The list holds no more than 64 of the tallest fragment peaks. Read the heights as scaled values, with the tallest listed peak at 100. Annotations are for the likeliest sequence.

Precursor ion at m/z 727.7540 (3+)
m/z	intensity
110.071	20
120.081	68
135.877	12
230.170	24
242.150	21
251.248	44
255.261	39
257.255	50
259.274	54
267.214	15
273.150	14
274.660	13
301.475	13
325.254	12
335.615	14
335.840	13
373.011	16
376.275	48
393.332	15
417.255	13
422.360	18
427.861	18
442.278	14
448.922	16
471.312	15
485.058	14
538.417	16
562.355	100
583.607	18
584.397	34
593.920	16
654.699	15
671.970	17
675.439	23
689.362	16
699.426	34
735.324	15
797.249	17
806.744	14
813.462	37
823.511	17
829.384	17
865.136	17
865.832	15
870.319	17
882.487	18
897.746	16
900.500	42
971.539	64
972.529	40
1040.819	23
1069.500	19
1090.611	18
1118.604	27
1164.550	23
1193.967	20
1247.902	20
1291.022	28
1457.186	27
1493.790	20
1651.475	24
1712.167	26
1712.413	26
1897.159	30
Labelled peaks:
ion	m/z
immonium F	120.081
cleaved tag	230.170
y1	376.275
b3	471.312
y2	562.355
b4	584.397
y3	675.439
b5	699.426
b6	813.462
b7-18	882.487
b7	900.500
b8	971.539
a9	1090.611
b9	1118.604
Interpretation: (+229.16)-AGLIDNSAFLQFIWK(+229.16)
How sure: 0.99
Modified residues: a TMT 6/10/11-plex tag on the N-terminus and a TMT 6/10/11-plex tag on K15
Chemical formula: C99[13C]8H163N21[15N]2O25
Calculated monoisotopic mass: 2180.2400 Da
Cleavages seen: 10 of 14
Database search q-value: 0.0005
Protein: Spectrin alpha (MGAL_10B045158, A0A8B6D810)
Neutral mass: 2180.240 Da
Stretches of unproven order: A1-L3, L10-F12

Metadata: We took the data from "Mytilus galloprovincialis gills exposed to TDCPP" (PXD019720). The sample derives from Mytilus galloprovincialis. Sample details: run type: fraction series; material: gills; mixed conditions: control, solvent control (acetone) and TDCPP 10 µg/L at 7 and 28 days; extract: high pH reversed-phase peptide fraction; fraction: fraction 8. Protease for the digest: trypsin. The spectra were recorded on LTQ Orbitrap Elite.